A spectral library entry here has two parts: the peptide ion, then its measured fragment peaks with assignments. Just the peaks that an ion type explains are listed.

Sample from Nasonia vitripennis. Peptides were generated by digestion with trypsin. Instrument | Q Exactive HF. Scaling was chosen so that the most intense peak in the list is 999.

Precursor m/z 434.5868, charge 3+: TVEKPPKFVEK
102.06 [79] E immonium
120.08 [320] F immonium
129.10 [863] y1-H2O
130.09 [132] y1-NH3
147.11 [222] y1
173.13 [999] a2
201.12 [220] b2
229.12 [24] internal VE
258.15 [66] y2-H2O
323.21 [80] internal KPP
375.22 [51] y3
422.75 [311] y7(2+)
486.80 [44] y8(2+)
522.29 [51] y4
542.32 [124] y9-H2O(2+)
551.32 [75] y9(2+)
600.86 [39] y10(2+)
601.35 [47] y10(2+) 13C
747.44 [115] y6
826.49 [42] y7-H2O
844.49 [499] y7
Conf.: 0.99